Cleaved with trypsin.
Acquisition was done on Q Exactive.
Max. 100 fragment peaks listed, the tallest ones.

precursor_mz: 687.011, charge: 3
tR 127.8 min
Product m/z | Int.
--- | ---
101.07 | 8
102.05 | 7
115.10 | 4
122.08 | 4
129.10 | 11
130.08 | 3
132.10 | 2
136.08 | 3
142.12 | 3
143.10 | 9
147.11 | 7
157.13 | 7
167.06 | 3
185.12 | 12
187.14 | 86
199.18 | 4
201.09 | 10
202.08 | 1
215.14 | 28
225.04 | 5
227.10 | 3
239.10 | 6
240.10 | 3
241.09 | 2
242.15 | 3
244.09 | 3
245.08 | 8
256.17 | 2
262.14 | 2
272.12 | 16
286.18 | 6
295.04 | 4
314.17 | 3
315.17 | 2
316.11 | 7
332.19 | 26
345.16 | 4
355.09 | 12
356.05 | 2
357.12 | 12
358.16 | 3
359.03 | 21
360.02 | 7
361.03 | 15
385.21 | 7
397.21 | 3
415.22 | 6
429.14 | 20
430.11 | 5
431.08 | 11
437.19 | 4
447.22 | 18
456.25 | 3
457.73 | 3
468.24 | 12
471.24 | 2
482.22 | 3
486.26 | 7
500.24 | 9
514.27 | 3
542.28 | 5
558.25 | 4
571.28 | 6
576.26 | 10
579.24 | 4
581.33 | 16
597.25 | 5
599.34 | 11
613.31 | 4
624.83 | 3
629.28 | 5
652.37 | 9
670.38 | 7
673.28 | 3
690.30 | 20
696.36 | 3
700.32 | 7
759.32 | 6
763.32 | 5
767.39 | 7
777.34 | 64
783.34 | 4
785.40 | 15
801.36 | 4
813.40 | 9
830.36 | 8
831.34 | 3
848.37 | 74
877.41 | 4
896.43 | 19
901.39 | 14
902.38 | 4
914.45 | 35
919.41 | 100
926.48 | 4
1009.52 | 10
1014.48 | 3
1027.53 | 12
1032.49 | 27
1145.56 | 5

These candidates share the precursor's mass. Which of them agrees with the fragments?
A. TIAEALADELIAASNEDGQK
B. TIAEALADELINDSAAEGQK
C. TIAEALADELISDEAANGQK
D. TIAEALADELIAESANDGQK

Best fit: A
Number of matched b and y ions: 19 for A, 14 for B, 14 for C and 16 for D.

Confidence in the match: 99%
Peaks accounted for:
m/z 101.07: Imm-Q
m/z 102.05: Imm-E
m/z 147.11: y1
m/z 187.14: a2
m/z 201.09: int. AE
m/z 215.14: b2
m/z 244.09: int. NE
m/z 245.08: int. DE
m/z 256.17: int. ALA
m/z 272.12: int. AEA
m/z 286.18: b3
m/z 314.17: int. IAE
m/z 315.17: y3-NH3
m/z 316.11: int. ADE
m/z 332.19: y3
m/z 358.16: int. DEL
m/z 385.21: int. IAEA
m/z 397.21: b4-H2O
m/z 415.22: b4
m/z 447.22: y4
m/z 468.24: b5-H2O
m/z 471.24: int. DELI
m/z 486.26: b5
m/z 558.25: y5-H2O
m/z 576.26: y5
m/z 581.33: b6-H2O
m/z 599.34: b6
m/z 652.37: b7-H2O
m/z 670.38: b7
m/z 673.28: y6-NH3
m/z 690.30: y6
m/z 759.32: y7-H2O
m/z 767.39: b8-H2O
m/z 777.34: y7
m/z 785.40: b8
m/z 830.36: y8-H2O
m/z 831.34: y8-NH3
m/z 848.37: y8
m/z 896.43: b9-H2O
m/z 901.39: y9-H2O
m/z 902.38: y9-NH3
m/z 914.45: b9
m/z 919.41: y9
m/z 1009.52: b10-H2O
m/z 1014.48: y10-H2O
m/z 1027.53: b10
m/z 1032.49: y10
m/z 1145.56: y11